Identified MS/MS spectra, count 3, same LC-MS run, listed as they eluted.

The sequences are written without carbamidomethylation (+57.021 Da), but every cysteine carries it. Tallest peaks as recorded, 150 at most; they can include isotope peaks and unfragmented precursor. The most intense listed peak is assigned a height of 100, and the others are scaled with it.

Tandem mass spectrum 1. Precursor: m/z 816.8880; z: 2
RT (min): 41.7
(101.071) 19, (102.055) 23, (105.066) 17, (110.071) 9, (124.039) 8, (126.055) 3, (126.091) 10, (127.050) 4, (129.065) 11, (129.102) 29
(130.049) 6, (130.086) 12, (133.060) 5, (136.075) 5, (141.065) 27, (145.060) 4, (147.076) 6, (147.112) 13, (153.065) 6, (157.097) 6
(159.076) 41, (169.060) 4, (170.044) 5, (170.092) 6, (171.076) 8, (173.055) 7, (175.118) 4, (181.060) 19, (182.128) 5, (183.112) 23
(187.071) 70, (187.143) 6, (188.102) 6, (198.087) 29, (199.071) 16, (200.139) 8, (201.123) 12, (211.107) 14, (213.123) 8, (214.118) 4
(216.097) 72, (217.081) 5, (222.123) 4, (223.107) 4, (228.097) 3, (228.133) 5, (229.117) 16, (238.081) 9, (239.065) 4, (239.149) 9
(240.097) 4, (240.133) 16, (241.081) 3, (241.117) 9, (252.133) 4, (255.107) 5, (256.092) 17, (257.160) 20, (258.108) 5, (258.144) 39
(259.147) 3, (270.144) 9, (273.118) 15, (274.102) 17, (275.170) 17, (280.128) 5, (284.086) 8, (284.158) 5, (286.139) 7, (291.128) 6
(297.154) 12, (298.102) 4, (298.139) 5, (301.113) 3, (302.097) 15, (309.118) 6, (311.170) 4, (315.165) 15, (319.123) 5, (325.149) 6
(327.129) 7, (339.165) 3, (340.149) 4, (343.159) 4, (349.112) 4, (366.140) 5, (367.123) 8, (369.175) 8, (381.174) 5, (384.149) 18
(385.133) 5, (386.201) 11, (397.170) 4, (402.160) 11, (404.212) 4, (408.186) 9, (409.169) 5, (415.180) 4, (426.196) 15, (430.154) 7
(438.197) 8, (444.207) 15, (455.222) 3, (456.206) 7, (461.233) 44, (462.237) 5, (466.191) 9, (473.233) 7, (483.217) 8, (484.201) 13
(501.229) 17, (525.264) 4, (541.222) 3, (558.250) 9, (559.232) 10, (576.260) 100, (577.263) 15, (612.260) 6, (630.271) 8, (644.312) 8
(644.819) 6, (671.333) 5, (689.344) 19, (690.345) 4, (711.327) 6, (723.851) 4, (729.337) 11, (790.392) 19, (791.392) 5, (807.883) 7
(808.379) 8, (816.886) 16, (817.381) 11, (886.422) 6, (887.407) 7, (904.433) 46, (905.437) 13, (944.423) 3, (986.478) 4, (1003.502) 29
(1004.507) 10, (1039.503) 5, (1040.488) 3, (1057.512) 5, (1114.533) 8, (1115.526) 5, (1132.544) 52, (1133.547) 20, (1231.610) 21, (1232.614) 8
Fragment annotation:
ion	m/z
y5	576.26
int(SQ)	216.10
b2	187.07
y10	1132.54
y8	904.43
y4	461.23
a2	159.08
y2-17	258.14
y1-18	129.10
int(SQ-18)	198.09
y9	1003.50
imm(E)	102.06
y11	1231.61
y10 iso1	1133.55
y2-18	257.16
imm(Q)	101.07
y6	689.34
y7	790.39
b4-18	384.15
y2	275.17
b5	501.23
b3-18	256.09
b3	274.10
int(VE)	229.12
int(ES-18)	199.07
p^2+	816.89
int(SQV)	315.17
y4-17	444.21
y5 iso1	577.26
int(N(deam)GE)	302.10
int(VE-18)	211.11
y8 iso1	905.44
y1	147.11
b5-17	484.20
y1-17	130.09
int(SQV-18)	297.15
int(VE-28)	201.12
b7	729.34
y3-18	386.20
b4	402.16
p^2+ iso1	817.38
y5-17	559.23
y9 iso1	1004.51
y5-18	558.25
y11 iso1	1232.61
b6	630.27
b5-18	483.22
int(N(deam)GE-18)	284.09
p-17^2+	808.38
y10-18	1114.53
int(QV-28)	200.14
a5	473.23
int(N(deam)GEQ)	430.15
p-18^2+	807.88
int(N(deam)G)	173.06
int(IN(deam)G)	286.14
y8-17	887.41
int(SQ-28)	188.10
b6-18	612.26
b7-18	711.33
y8-18	886.42
int(EVN-18)	325.15
y6-18	671.33
y4 iso1	462.24
b10-18	1039.50
int(EQ)	258.11
b4-17	385.13
y7 iso1	791.39
b10	1057.51
int(QV)	228.13
int(ES)	217.08
int(EQ-18)	240.10
b2-18	169.06
y6 iso1	690.35
int(VN)	214.12
int(N(deam)G-28)	145.06
y13^2+	723.85
y3	404.21
y9-17	986.48
int(EVN)	343.16
int(IN(deam)GE)	415.18
b10-17	1040.49
b9	944.42
y2-17 iso1	259.15
Peptide candidates:
1. GESQVEVNTIN(deam)GEQK, probability 0.99
Precursor error: -1.5 ppm
Protein: BMA-EEF-2 (bma-eef-2, A0A0H5S693)
Observed mass: 1631.761 Da
Order taken from the database: G1-E2

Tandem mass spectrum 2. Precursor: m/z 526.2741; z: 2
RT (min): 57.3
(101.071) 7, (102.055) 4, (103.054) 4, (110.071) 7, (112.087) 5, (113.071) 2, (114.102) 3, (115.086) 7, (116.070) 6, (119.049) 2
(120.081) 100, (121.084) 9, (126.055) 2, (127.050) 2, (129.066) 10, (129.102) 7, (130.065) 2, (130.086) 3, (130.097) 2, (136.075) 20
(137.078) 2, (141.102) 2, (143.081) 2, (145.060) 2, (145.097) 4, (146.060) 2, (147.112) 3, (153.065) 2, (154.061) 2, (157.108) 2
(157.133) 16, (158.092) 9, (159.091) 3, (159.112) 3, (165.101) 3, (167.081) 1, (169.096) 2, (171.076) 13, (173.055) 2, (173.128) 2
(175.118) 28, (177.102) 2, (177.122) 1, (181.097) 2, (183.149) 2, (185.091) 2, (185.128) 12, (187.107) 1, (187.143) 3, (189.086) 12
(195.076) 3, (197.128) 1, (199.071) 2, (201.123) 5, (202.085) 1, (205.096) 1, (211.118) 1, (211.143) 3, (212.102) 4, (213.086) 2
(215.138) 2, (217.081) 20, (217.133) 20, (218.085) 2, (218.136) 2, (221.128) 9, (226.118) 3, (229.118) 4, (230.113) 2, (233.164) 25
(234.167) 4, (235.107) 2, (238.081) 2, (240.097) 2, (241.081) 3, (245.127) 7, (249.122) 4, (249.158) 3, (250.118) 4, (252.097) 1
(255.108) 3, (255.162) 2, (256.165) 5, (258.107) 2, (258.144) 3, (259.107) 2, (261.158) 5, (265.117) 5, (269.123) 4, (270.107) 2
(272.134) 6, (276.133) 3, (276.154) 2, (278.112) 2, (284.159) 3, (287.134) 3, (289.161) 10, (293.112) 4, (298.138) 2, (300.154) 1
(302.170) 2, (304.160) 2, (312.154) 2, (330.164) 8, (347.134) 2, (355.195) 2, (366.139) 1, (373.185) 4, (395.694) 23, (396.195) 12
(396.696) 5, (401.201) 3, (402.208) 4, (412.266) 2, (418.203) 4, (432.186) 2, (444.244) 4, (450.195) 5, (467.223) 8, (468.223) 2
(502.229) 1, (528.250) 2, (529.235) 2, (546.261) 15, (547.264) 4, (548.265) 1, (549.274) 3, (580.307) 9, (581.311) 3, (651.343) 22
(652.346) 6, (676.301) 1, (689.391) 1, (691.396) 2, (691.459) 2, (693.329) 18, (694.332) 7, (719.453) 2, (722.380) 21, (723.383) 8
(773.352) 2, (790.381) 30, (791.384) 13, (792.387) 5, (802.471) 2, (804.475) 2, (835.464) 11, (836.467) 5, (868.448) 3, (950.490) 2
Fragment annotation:
ion	m/z
y1	175.12
y5	651.34
y6	722.38
imm(Y)	136.08
b2	217.08
a2	189.09
y7	835.46
y4	580.31
y1-17	158.09
y3	467.22
b3	330.16
y6 iso1	723.38
y5 iso1	652.35
y7 iso1	836.47
y3-17	450.20
int(LAA)	256.17
imm(R-17)	112.09
imm(E)	102.06
y2-17	287.13
y4 iso1	581.31
b4	401.20
b2-18	199.07
y1-18	157.11
imm(Y) iso1	137.08
b2 iso1	218.09
b3-18	312.15
y8	950.49
y3 iso1	468.22
y2	304.16
a3	302.17
int(DLA)	300.15
Peptide candidates:
1. TDLAAIYER, probability 0.99
Precursor error: -0.9 ppm
Protein: Vacuolar proton pump subunit B (Bma-vha-12, A0A0K0IZ72)
Observed mass: 1050.534 Da
Order taken from the database: none

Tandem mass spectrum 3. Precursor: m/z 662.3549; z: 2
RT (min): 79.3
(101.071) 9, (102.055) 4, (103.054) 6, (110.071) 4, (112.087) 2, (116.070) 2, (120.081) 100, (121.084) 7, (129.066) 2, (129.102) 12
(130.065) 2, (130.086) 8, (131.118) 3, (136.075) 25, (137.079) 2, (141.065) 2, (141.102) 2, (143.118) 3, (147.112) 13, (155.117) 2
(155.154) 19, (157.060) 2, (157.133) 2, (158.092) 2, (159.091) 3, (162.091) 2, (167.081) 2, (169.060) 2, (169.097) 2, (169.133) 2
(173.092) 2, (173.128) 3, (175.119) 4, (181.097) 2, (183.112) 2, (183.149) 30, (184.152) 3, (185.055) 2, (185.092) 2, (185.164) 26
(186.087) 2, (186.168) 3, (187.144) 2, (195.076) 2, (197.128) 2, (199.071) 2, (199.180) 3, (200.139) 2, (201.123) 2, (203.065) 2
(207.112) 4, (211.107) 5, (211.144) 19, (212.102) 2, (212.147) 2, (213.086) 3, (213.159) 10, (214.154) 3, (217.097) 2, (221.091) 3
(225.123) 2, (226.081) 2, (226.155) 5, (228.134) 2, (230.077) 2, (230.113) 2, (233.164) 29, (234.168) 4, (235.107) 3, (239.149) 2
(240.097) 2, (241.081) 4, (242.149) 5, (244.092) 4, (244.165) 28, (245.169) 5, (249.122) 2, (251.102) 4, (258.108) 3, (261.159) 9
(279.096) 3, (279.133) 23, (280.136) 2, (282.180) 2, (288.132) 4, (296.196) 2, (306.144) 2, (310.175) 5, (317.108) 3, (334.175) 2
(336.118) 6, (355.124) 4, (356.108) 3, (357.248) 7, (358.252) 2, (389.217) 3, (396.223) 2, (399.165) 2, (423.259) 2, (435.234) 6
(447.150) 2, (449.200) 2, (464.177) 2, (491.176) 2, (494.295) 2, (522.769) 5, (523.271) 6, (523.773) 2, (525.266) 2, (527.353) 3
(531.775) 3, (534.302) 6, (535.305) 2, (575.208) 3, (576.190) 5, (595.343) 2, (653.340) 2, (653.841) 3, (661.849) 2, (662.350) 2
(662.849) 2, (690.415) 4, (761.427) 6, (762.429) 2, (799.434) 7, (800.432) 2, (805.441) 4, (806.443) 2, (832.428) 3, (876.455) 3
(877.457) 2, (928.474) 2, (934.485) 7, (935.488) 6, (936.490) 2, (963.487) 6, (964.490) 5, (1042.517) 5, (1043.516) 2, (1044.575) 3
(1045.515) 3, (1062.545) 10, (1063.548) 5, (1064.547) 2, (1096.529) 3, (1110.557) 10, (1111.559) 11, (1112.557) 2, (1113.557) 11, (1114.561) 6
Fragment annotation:
ion	m/z
imm(F)	120.08
a2	233.16
y2	244.17
imm(Y)	136.08
y1	147.11
y1-18	129.10
y9	1062.55
imm(Q)	101.07
b2	261.16
y1-17	130.09
y8	934.49
imm(F) iso1	121.08
y3	357.25
y8 iso1	935.49
y9-18^2+ iso1	523.27
int(DYG)	336.12
y9 iso1	1063.55
y2-18	226.16
y9-18^2+	522.77
y2 iso1	245.17
a2 iso1	234.17
y7	805.44
imm(E)	102.06
y6	690.42
b3	389.22
y5	527.35
y9^2+	531.78
y9-17	1045.52
p-17^2+ iso1	653.84
int(YGL)	334.18
y9 iso2	1064.55
p-17^2+	653.34
y9-18^2+ iso2	523.77
imm(Y) iso1	137.08
y7 iso1	806.44
p^2+	661.85
int(DYGL)	449.20
y3 iso1	358.25
p^2+ iso1	662.35
p^2+ iso2	662.85
y8 iso2	936.49
Peptide candidates:
1. FLQEDYGLLPK as its M+1 isotope, probability 0.99
Protein: MICOS complex subunit (Bma-moma-1, A0A0J9Y090)
Observed mass: 1322.695 Da (M+1 peak)
Order taken from the database: F1-L2, G7-L8

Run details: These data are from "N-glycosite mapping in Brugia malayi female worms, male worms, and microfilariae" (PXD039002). Sample organism: Brugia malayi. Conditions of this sample: material: microfilariae; time: microfilariae; treatment: PNGase F deglycosylation in 18O water; extract: total tryptic peptides (no enrichment). Proteins were subjected to digestion with trypsin. Acquired on Q Exactive with HCD.